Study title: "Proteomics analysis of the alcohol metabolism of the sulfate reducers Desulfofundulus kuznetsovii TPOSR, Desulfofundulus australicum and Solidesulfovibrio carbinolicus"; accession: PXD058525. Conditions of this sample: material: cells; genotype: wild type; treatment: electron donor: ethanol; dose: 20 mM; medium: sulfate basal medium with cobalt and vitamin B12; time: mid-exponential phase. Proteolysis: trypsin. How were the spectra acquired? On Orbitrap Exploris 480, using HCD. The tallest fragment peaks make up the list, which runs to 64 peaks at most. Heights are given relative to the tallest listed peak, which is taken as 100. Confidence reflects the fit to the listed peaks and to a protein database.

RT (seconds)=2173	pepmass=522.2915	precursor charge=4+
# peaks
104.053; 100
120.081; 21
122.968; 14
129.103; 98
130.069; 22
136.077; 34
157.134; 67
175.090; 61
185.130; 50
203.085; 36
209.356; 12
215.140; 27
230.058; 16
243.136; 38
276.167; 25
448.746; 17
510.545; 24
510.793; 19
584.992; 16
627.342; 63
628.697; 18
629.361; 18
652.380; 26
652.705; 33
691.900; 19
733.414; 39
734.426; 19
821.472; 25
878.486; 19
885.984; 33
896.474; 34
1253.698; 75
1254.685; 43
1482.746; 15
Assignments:
mz,ion
733.414,y6
896.474,y7
448.746,y7²⁺
1253.698,y10
627.342,y10²⁺
821.472,y13²⁺
885.984,y14²⁺
628.697,y15³⁺
652.380,y16³⁺
203.085,b2
129.103,y1-H2O
130.069,y2-NH3²⁺
629.361,y5-NH3
175.090,a2
157.134,internal AL-CO
185.130,internal AL
215.140,internal LE-CO
243.136,internal LE
104.053,immonium M
120.081,immonium F
136.077,immonium Y
Rank 1: MALELFKPFIYSKLEEK
Certainty: fairly confident
Modified residues: none
Intensity explained: 77%
Bonds covered: 7 of 16
From protein: DNA-directed RNA polymerase subunit beta' (rpoC, A0A4P6HIE3)
Protein positions: 379-395
Measured neutral mass: 2085.137 Da
Residues the ladder does not order: L5-K7, P8-I10, S12-K17